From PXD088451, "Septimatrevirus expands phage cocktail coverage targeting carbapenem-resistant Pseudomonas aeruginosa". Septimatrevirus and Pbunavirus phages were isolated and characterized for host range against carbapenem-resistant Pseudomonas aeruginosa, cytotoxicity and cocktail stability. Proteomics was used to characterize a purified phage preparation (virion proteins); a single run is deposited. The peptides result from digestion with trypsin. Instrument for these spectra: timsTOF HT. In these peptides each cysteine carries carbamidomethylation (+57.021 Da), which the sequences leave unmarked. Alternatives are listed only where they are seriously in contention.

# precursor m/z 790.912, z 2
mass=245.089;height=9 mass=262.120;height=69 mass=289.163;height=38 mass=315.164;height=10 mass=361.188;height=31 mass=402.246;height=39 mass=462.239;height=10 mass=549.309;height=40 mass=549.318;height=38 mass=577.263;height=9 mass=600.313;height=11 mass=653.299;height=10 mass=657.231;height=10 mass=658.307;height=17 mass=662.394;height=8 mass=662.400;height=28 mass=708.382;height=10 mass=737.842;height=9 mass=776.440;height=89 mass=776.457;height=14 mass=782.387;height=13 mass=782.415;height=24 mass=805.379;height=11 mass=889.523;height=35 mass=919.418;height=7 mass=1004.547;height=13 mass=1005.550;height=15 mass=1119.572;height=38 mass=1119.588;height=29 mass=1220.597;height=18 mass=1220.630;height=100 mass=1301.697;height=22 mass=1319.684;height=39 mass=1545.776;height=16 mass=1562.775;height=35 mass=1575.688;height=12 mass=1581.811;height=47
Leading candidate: FNVTDDLNLFLGGR
How sure: 99%
Lower-ranked matches: none close
PTMs: none
Chemical formula: C71H109N19O22
Bond coverage: 10 of 13
What each peak is: 289.163 = y3; 402.246 = y4; 549.318 = y5; 662.400 = y6; 776.440 = y7; 889.523 = y8; 1004.547 = y9; 1119.572 = y10; 1220.630 = y11; 1319.684 = y12; 262.120 = b2; 361.188 = b3; 462.239 = b4; 577.263 = b5; 805.379 = b7; 919.418 = b8; 1301.697 = y12-H2O; 245.089 = b2-NH3; 782.387 = precursor-NH3^2+; 1005.550 = y9 isotope